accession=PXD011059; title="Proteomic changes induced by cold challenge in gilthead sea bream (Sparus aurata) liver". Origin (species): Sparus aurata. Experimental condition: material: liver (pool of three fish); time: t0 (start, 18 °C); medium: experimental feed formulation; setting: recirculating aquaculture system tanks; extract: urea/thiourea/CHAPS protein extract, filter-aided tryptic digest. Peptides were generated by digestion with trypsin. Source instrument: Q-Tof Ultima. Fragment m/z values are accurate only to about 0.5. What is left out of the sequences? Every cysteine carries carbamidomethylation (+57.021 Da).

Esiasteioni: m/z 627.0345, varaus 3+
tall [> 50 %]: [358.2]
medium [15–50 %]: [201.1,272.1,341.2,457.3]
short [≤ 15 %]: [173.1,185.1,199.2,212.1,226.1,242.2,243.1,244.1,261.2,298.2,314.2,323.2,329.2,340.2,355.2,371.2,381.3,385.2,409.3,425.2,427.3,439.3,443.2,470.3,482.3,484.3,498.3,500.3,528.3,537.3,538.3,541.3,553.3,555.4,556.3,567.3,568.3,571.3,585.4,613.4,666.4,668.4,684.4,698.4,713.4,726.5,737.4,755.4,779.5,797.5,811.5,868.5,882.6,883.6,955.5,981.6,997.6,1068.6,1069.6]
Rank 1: AEALLKELEALIQVPNK, probability 99%
PTMs: none; Chemical formula: C85H147N21O26; Calculated mass: 1878.0826 Da; Mass error: -0.5 ppm; Cleavages seen: 13 of 16; Source protein: Transketolase (TKTL2, A0A671USA3); Protein positions: 275-291; Organism: Sparus aurata
Identified fragments: 173.1 [a2], 201.1 [b2], 261.2 [y2], 272.1 [b3], 340.2 [y3-H2O], 341.2 [y3-NH3], 358.2 [y3], 385.2 [b4], 439.3 [y4-H2O], 457.3 [y4], 498.3 [b5], 567.3 [y5-H2O], 568.3 [y5-NH3], 585.4 [y5], 698.4 [y6], 737.4 [b7-H2O], 755.4 [b7], 811.5 [y7], 868.5 [b8], 882.6 [y8], 997.6 [b9], 1068.6 [b10], 1069.6 [b10 iso1]